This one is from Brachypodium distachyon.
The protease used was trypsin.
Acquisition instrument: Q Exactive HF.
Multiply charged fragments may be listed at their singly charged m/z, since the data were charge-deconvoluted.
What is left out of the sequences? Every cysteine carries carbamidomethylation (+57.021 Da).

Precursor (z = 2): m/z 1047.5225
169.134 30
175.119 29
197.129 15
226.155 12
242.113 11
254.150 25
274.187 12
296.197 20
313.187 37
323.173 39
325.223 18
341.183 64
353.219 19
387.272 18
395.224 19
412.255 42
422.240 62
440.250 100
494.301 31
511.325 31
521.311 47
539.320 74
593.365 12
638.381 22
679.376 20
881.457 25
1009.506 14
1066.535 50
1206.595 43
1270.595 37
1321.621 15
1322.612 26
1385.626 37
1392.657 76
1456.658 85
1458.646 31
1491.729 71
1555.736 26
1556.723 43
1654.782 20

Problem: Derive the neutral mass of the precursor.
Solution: Computed: 2093.030 Da. Method: (m/z − 1.00728) × 2.

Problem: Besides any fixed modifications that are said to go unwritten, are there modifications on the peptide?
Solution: Yes. Modification list: oxidation on M11.

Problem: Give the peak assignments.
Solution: 169.134 is int(PV-CO); 175.119 is y1; 197.129 is int(PV); 242.113 is int(SGP); 254.150 is int(GPV); 274.187 is y2; 296.197 is int(PVV); 313.187 is a4; 323.173 is b4-H2O; 341.183 is b4; 353.219 is int(GPVV); 387.272 is y3; 412.255 is a5; 422.240 is b5-H2O; 440.250 is b5; 511.325 is a6; 521.311 is b6-H2O; 539.320 is b6; 638.381 is b7; 679.376 is y5; 1009.506 is y9; 1066.535 is y10; 1206.595 is y12-CH4SO; 1270.595 is y12; 1321.621 is y13-CH4SO; 1385.626 is y13; 1392.657 is y14-CH4SO; 1456.658 is y14; 1491.729 is y15-CH4SO; 1555.736 is y15; 1654.782 is y16

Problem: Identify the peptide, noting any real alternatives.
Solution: VSGPVVVADGM(+15.99)GGAAMYELVR, 99%

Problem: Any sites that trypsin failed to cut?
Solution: No, none.

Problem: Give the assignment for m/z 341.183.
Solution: For m/z 341.183, the assignment is b4: the first 4 residues (VSGP), charge 1+.